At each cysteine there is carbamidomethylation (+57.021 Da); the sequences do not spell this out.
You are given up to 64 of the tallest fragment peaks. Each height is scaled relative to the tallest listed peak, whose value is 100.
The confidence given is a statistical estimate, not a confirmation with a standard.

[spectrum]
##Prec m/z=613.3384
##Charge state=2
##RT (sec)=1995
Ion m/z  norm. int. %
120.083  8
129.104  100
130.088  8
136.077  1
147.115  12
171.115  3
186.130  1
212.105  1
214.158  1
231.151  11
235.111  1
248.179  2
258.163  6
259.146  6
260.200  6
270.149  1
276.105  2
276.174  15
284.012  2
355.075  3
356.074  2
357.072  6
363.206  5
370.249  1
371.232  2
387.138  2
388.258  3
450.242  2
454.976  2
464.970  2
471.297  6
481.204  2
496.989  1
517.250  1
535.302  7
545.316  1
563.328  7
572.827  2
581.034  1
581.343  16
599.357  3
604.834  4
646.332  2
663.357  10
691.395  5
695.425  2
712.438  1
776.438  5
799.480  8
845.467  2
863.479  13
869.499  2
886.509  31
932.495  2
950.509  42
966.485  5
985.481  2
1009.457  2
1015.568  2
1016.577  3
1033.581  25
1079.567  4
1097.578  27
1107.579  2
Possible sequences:
  KFSSIQM[Oxidation]QLK 99%
Share of listed intensity explained: 87%
Bonds covered: 9 of 9
Order not fixed by the main ion series: none
Annotated peaks: 120.08 -> F immonium; 129.10 -> y1-H2O; 130.09 -> y1-NH3; 147.12 -> y1; 235.11 -> internal FS; 248.18 -> a2; 258.16 -> b2-H2O; 259.15 -> b2-NH3; 260.20 -> y2; 276.11 -> internal QM[Oxidation]; 276.17 -> b2; 363.21 -> b3; 370.25 -> y3-H2O; 371.23 -> y3-NH3; 388.26 -> y3; 450.24 -> b4; 471.30 -> y4-CH4SO; 517.25 -> internal IQM[Oxidation]Q; 535.30 -> y4; 545.32 -> b5-H2O; 563.33 -> b5; 581.34 -> precursor-CH4SO++; 599.36 -> y5-CH4SO; 604.83 -> precursor-NH3++; 646.33 -> y5-NH3; 663.36 -> y5; 776.44 -> y6; 799.48 -> y7-CH4SO; 845.47 -> y7-H2O; 863.48 -> y7; 886.51 -> y8-CH4SO; 932.50 -> y8-H2O; 950.51 -> y8; 966.49 -> b8; 1015.57 -> b9-CH4SO; 1016.58 -> b9-CH4SO iso1; 1033.58 -> y9-CH4SO; 1079.57 -> b9; 1097.58 -> y9

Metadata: The biological material was derived from Homo sapiens. Cleaved with trypsin. Fragmentation type: HCD.